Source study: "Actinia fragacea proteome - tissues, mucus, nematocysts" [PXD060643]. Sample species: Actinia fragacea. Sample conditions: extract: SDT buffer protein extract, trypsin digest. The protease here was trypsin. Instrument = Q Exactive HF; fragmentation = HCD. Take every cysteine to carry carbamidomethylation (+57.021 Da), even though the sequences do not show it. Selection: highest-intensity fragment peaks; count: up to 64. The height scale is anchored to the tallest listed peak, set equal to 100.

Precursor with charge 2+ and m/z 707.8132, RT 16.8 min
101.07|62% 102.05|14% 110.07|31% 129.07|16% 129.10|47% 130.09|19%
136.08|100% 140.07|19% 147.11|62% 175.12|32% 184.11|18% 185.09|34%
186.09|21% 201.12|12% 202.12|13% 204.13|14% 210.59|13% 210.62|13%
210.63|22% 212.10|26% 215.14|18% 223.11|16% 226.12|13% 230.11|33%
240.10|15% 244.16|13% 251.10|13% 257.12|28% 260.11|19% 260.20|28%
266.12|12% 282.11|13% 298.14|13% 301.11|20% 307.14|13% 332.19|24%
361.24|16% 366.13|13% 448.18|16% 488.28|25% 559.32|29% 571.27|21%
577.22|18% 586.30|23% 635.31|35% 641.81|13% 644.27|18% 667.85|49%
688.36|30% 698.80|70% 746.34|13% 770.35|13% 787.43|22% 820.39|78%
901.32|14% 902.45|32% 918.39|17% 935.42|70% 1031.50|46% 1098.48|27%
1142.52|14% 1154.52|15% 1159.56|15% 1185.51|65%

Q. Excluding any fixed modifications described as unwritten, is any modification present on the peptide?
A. Modifications to report: none.

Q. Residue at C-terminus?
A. That is lysine (K).

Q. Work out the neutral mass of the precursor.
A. The expression (m/z − 1.00728) × 2 evaluates to 1413.612 Da.

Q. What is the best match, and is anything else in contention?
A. QTSYDGQNCTLK
Probability: 99%

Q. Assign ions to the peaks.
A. 101.07 = a1, 129.10 = y1-H2O, 130.09 = y1-NH3, 136.08 = imm Y, 147.11 = y1, 186.09 = internal-GQ, 202.12 = a2, 212.10 = b2-H2O, 215.14 = internal-TL, 223.11 = internal-SY-CO, 230.11 = b2, 251.10 = internal-SY, 260.20 = y2, 301.11 = internal-DGQ, 361.24 = y3, 366.13 = internal-SYD, 577.22 = b5-H2O, 635.31 = y5, 698.80 = parent-H2O++, 820.39 = y7, 918.39 = y8-NH3, 935.42 = y8, 1098.48 = y9, 1185.51 = y10

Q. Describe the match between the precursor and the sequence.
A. Calc. m/z 707.8170, error -5.4 ppm.

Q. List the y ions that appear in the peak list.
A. y1, y2, y3, y5, y7, y8, y9 and y10.

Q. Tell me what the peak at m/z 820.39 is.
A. m/z 820.39 represents y7, namely the last 7 residues (GQNCTLK), charge 1+.